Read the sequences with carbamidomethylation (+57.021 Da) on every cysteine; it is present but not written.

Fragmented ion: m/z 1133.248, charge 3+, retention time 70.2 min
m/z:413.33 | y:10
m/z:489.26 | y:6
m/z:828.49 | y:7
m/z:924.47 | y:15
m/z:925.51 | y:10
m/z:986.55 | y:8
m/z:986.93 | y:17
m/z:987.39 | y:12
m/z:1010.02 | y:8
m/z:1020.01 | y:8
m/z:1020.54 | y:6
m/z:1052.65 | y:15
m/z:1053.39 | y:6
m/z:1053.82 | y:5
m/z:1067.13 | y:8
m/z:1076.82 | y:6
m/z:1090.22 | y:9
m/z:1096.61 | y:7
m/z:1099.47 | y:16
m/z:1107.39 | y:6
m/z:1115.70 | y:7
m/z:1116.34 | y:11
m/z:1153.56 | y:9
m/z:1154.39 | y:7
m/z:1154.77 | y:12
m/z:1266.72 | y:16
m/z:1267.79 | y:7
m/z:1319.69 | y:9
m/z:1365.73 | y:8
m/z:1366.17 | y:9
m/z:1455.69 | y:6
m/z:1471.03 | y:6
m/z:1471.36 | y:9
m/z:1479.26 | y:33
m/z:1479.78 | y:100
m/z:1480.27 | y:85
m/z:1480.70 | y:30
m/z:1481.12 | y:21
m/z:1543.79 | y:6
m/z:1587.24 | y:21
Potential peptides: {"LIDVPMSNCINSGINKVYILTQYNSASLNR": "60%"}
Precursor neutral mass: 3396.722 Da
Ions assigned:
a4: 413.33
y4: 489.26
y8: 924.47
y8 iso1: 925.51
y26^3: 986.93
b18^2: 1010.02
y9: 1052.65
a10: 1115.70
y10: 1153.56
y10 iso1: 1154.39
y11: 1266.72
y11 iso1: 1267.79
b26^2: 1455.69
y26^2: 1479.26

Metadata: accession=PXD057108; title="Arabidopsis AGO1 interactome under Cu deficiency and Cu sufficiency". In terms of species, the sample is from Arabidopsis thaliana. Digested with trypsin. Instrument and fragmentation method: Orbitrap Fusion, CID. Fragment masses are of low resolution, good to about 0.5 m/z.